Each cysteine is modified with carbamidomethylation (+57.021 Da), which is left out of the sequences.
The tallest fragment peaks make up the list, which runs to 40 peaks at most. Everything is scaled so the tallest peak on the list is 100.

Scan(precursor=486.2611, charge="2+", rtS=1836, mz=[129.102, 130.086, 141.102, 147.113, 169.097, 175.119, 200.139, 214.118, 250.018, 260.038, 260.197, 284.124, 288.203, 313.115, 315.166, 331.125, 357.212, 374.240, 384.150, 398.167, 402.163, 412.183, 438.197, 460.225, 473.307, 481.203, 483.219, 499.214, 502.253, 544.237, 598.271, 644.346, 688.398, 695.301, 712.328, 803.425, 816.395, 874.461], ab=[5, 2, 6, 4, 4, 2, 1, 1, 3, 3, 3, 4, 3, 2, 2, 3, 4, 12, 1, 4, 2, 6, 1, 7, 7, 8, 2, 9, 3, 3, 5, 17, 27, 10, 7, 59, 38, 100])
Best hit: APDNKADLK
ID confidence: uncertain, 60%
Close rivals: ADPNKADLK (outside chance, 15%); PADVNLSQK (outside chance, 10%)
Neutral mass: 970.508 Da
Matched peaks for the leading candidate:
y1-H2O: 129.10
y1-NH3: 130.09
a2: 141.10
y1: 147.11
b2: 169.10
y2: 260.20
b3: 284.12
int. KAD: 315.17
y3-H2O: 357.21
b4: 398.17
y6: 688.40
b7-NH3: 695.30
b7: 712.33
y7: 803.43

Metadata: Source organism: Homo sapiens. The study asks whether the tumor extracellular matrix directly educates tumor-associated macrophage phenotypes in ovarian cancer omental metastasis. Patient metastatic tissues were decellularized, and their ECM composition was profiled by ECM-focused proteomics; these profiles were grouped into ECM composition groups and related to disease score and immune cell counts. Monocytes were then cultured on the decellularized tissues. The sample: clinical group: ovarian cancer metastasis; extract: ECM enrichment, urea solubilization, trypsin digest. Digested with trypsin. The experiment used Q Exactive as its mass spectrometer.